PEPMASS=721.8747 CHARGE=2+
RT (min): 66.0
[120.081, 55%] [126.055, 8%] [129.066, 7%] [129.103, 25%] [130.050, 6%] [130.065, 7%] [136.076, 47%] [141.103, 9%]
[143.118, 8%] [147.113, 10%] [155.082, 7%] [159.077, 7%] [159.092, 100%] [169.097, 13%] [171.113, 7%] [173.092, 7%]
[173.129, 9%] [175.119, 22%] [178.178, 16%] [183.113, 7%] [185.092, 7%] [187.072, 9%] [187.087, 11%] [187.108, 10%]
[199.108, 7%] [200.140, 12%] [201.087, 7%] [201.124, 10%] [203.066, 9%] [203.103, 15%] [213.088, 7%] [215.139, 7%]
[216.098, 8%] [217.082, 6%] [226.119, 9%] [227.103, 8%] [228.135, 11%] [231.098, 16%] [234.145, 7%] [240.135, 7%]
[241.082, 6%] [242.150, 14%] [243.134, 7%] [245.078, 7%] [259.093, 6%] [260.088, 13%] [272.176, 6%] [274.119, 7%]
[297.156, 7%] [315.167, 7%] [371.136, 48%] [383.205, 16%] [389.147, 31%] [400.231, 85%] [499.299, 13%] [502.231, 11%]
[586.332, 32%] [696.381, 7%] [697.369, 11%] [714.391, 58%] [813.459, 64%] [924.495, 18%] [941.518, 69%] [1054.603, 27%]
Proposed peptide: DSWLQVQSVPAGR (confidence 0.99)
Modifications: none
Theoretical neutral mass: 1441.7314 Da
Mass error: +2.4 ppm
Matched intensity: 65%
Measured neutral mass: 1441.735 Da
Specificity: one end was not made by the enzyme
Identified fragments:
int AG 129.066
int PA-28 141.103
immonium W 159.092
int PA 169.097
y1 175.119
int SV 187.108
int QV-28 200.140
b2 203.066
int QS 216.098
int PAG 226.119
int QV 228.135
int LQ 242.150
int SW 274.119
int VQS-18 297.156
int VQS 315.167
b3-18 371.136
y4-17 383.205
b3 389.147
y4 400.231
y5 499.299
b4 502.231
y6 586.332
y7-18 696.381
y7-17 697.369
y7 714.391
y8 813.459
y9-17 924.495
y9 941.518
y10 1054.603

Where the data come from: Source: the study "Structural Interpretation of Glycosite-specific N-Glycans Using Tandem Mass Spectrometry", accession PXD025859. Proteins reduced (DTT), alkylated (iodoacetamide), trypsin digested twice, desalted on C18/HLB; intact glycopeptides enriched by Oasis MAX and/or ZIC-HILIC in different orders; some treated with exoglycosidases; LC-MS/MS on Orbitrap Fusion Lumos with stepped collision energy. Recorded for this sample: organism: Mus musculus; material: brain; treatment: sialidase. Digested with trypsin. The measurements used Orbitrap Fusion Lumos as the mass spectrometer and HCD for fragmentation.